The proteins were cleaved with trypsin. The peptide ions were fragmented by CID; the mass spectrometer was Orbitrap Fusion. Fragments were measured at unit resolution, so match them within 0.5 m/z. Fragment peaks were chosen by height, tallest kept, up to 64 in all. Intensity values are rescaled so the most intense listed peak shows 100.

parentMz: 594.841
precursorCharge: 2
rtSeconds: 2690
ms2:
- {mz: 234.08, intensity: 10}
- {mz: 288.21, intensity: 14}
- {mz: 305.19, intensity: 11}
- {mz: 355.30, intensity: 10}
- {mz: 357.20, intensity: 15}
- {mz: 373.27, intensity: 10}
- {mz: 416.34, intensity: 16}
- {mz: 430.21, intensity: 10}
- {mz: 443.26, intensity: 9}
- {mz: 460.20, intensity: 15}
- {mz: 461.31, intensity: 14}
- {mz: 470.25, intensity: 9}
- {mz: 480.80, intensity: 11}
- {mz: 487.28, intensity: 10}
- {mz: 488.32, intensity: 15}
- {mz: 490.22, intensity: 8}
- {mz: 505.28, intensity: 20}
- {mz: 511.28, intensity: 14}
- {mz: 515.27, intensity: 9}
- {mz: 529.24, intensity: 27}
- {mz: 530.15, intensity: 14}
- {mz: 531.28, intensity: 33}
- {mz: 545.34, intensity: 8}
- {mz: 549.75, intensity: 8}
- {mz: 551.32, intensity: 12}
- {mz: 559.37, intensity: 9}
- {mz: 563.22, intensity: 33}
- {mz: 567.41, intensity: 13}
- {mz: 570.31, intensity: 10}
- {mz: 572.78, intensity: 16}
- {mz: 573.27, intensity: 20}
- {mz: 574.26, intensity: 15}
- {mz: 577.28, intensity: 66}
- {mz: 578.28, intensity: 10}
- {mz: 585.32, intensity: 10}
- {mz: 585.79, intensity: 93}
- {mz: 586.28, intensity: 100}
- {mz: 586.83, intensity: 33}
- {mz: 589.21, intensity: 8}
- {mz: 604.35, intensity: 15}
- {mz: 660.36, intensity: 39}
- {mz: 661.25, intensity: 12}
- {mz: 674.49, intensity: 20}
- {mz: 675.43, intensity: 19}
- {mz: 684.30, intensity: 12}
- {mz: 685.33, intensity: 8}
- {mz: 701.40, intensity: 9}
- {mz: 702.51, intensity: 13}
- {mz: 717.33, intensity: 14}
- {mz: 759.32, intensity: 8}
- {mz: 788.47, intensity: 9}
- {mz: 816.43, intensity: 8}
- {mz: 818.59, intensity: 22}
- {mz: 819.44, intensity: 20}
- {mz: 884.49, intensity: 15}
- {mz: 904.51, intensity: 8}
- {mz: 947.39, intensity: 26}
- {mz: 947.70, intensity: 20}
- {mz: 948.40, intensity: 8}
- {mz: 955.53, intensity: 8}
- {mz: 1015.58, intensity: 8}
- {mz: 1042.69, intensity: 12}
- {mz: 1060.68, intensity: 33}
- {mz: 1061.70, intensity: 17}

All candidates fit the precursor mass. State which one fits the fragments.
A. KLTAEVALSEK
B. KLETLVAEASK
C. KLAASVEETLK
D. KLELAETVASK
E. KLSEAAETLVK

Answer B: KLETLVAEASK. Counting the matched b and y ions gives 5 for A, 15 for B, 6 for C, 12 for D and 8 for E.

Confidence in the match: confident
Fragment matches:
- 234.08: y2+
- 305.19: y3+
- 505.28: y5+
- 604.35: y6+
- 717.33: y7+
- 818.59: y8+
- 947.39: y9+
- 1060.68: y10+
- 531.28: y10++
- 585.32: b5+
- 884.49: b8+
- 955.53: b9+
- 1042.69: b10+
- 288.21: y3-NH3+
- 416.34: y4-H2O+
- 487.28: y5-H2O+
- 488.32: y5-NH3+
- 567.41: b5-H2O+
- 586.28: parent-H2O++
- 1061.70: y10+ iso1